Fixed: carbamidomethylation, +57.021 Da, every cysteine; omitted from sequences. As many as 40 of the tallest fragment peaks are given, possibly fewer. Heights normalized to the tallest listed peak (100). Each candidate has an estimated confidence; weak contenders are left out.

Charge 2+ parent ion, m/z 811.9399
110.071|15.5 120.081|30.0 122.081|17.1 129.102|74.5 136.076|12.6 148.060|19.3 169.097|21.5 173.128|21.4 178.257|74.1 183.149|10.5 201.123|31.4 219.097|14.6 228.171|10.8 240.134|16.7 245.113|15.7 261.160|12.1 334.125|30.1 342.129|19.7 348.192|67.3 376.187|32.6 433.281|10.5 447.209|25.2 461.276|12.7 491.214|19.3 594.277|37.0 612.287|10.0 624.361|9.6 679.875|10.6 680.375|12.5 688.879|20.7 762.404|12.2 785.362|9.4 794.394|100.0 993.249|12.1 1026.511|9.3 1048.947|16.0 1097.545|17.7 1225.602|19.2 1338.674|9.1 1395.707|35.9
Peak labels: nothing assigned
Putative peptide: unassigned

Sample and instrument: Species: Homo sapiens. HA/SBP-tagged ACAD10 affinity-purified from HepG2 lysate with anti-HA or streptavidin beads; S-Trap digestion with trypsin/LysC; nano-LC reversed-phase C18 gradient; Orbitrap Fusion Lumos DDA with HCD, Orbitrap MS1/MS2; Proteome Discoverer Sequest search. Tandem mass spectra were obtained on Orbitrap Fusion Lumos by means of HCD fragmentation.